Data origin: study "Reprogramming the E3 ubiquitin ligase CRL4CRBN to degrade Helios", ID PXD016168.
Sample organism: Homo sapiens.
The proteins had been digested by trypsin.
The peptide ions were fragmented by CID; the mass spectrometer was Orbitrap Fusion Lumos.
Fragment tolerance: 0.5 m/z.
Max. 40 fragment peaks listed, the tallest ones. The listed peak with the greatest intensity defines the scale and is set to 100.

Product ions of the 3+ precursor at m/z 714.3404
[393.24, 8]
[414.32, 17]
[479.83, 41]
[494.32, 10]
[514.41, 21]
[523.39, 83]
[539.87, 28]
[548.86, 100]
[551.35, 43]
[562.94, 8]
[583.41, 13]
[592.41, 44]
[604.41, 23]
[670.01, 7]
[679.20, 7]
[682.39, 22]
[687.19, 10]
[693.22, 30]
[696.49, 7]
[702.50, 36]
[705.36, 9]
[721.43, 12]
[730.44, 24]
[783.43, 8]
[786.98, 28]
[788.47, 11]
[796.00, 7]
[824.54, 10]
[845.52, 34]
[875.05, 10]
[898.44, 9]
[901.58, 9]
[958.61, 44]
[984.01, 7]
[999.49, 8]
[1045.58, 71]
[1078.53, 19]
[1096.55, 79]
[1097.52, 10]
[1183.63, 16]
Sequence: [+229.1629]-ASDTPSGLSPTDTMGTAM[+15.9949]R
Probability: 99%
Other possibilities: none close
Modified residues: a TMT 6/10/11-plex tag on the N-terminus and oxidation on M18
Formula: C83[13C]4H146N23[15N]O34S2
Share of listed intensity explained: 86%
Protein: RNA polymerase II-associated protein 1 (RPAP1, Q9BWH6)
Location: 1113-1131
Fragment assignments: y3 (393.24) | b8(2+) (479.83) | y4 (494.32) | b9-18(2+) (514.41) | b9(2+) (523.39) | y10-18(2+) (539.87) | y10(2+) (548.86) | y5 (551.35) | b10-18(2+) (562.94) | y11-18(2+) (583.41) | y11(2+) (592.41) | b4 (604.41) | y6 (682.39) | b13(2+) (730.44) | y7 (783.43) | b14-18(2+) (786.98) | b6 (788.47) | b14(2+) (796.00) | b15(2+) (824.54) | b7 (845.52) | b16(2+) (875.05) | y8 (898.44) | b17-18(2+) (901.58) | b8 (958.61) | b18(2+) (984.01) | y9 (999.49) | b9 (1045.58) | y10-18 (1078.53) | y10 (1096.55) | y10 iso1 (1097.52) | y11 (1183.63)